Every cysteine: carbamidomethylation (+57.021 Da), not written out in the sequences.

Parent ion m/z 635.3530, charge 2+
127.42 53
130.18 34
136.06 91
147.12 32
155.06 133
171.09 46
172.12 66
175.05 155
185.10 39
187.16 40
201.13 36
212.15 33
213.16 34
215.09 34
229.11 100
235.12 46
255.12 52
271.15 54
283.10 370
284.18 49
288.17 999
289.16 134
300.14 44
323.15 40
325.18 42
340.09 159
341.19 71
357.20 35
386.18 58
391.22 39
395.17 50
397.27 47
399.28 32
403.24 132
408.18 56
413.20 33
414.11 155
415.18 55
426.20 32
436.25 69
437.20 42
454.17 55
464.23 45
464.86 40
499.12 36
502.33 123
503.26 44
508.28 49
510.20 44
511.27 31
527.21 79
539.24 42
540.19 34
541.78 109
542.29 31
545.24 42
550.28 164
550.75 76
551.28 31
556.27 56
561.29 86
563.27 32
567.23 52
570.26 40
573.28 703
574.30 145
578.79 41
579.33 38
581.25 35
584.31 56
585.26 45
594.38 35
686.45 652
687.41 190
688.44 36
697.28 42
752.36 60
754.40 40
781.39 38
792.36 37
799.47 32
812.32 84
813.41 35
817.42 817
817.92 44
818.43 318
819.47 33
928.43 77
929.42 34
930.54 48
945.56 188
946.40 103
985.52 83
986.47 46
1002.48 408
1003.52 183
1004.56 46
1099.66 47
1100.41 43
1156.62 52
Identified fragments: 175.05 (y1); 288.17 (y2); 403.24 (y3); 502.33 (y4); 573.28 (y5); 686.45 (y6); 817.42 (y7); 945.56 (y8); 1002.48 (y9); 1099.66 (y10); 550.28 (y10++); 1156.62 (y11); 171.09 (b2); 325.18 (b4); 584.31 (b6); 697.28 (b7); 271.15 (y2-NH3); 386.18 (y3-NH3); 799.47 (y7-H2O); 928.43 (y8-NH3); 985.52 (y9-NH3); 436.25 (b5-NH3); 567.23 (b6-NH3); 503.26 (y4 isotope); 574.30 (y5 isotope); 687.41 (y6 isotope); 929.42 (y8-NH3 isotope); 946.40 (y8 isotope); 986.47 (y9-NH3 isotope); 1003.52 (y9 isotope)
Top hit: LGPGQMIAVDLR (confident, 99%)
PTMs: none
Matched intensity: 58%
Backbone bonds with an ion: 11 of 11
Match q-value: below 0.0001
Order taken from the database: none

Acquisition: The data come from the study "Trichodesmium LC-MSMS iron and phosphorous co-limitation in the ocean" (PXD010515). The origin of the sample is Trichodesmium erythraeum IMS101. Conditions of this sample: strain: IMS101. Digestion was done with trypsin. Instrument of acquisition: Orbitrap Fusion. Expect fragment mass errors of up to 0.5 m/z.